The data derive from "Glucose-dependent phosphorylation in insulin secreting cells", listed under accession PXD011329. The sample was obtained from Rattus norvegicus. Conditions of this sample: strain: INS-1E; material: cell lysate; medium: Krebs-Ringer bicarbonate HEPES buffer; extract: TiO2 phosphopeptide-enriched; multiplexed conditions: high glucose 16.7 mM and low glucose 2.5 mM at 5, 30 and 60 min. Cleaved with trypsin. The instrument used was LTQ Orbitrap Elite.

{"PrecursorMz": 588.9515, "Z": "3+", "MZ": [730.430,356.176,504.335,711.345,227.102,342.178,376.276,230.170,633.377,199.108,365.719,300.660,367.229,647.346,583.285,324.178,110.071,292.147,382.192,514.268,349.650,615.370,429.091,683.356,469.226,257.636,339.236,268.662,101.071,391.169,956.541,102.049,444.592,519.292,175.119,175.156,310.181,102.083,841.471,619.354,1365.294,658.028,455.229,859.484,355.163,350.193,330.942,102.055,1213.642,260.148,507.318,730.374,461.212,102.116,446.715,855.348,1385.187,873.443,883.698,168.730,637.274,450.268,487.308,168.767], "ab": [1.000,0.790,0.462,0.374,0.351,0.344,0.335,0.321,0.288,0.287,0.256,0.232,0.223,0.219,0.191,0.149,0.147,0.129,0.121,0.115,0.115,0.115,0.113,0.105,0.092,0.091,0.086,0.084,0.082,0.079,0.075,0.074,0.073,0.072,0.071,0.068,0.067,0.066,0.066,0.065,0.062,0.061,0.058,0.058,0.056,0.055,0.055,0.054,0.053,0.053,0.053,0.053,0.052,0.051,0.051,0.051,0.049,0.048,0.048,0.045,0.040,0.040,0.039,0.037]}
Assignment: (tmt)-HM(ox)S(ph)QPEPEQK(tmt) (confidence 99%)
Mods: a TMT 6/10/11-plex tag on the N-terminus, oxidation on M2, phosphorylation on S3 and a TMT 6/10/11-plex tag on K10
Chemical formula: C66[13C]8H120N17[15N]2O26PS
Calculated monoisotopic mass: 1763.8319 Da
Precursor mass error: +0.4 ppm
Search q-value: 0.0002
Taxon: Rattus norvegicus
Observed mass: 1763.833 Da
Fragment matches:
y1 376.276
y2 504.335
y3 633.377
y4 730.430
y4++ 365.719
b1 367.229
b2 514.268
b2++ 257.636
y2-NH3 487.308
y3-H2O 615.370
b2-CH4SO 450.268
b3-H3PO4++ 292.147
b4-H3PO4 711.345
b4-H3PO4++ 356.176
b6-H3PO4++ 469.226
a1 339.236
internal-PE-CO 199.108
internal-PE 227.102
internal-QPE 355.163
imm Q 101.071
imm E 102.055
imm H 110.071
intact tag 230.170